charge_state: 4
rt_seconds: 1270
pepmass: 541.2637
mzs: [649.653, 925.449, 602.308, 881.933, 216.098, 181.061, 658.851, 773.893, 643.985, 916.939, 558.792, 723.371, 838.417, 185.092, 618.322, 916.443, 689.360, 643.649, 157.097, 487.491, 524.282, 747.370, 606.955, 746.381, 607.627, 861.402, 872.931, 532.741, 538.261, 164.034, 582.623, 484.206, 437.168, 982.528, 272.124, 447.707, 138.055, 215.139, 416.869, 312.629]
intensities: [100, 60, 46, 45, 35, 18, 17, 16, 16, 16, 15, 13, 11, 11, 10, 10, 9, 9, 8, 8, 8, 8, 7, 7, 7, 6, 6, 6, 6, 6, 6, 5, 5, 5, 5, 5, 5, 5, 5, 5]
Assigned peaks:
689.360 y5
558.792 y9^2
602.308 y10^2
658.851 y11^2
723.371 y12^2
773.893 y13^2
838.417 y14^2
881.933 y15^2
925.449 y16^2
649.653 y17^3
487.491 y17^4
216.098 b2
872.931 y15-18^2
916.443 y16-18^2
916.939 y16-17^2
157.097 int. PS-28
185.092 int. PS
272.124 int. PSS
Assignment: SQPSSETELSGNKQEQERK
Estimated probability: 99%
Molecular formula: C86H144N28O37; Monoisotopic mass: 2161.0247 Da; Precursor mass error: +0.5 ppm; Explained intensity: 73%

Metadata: The sample was sourced from Streptococcus pneumoniae. Cells grown 18 h on Columbia blood agar, washed in PBS, immobilised in LPI flow cells, surface-shaved with trypsin 20 min, overnight digestion, desalted; nanoLC C18, 90 min gradient, Orbitrap DDA HCD, label-free quantification. The sample: strain: CCUG 17113; material: intact cells (surface-shaved peptides); medium: Columbia agar with 5% horse blood; time: 18 h (stationary phase); extract: trypsin surface shaving; method: Orbitrap Fusion Lumos, DDA. Protease: trypsin.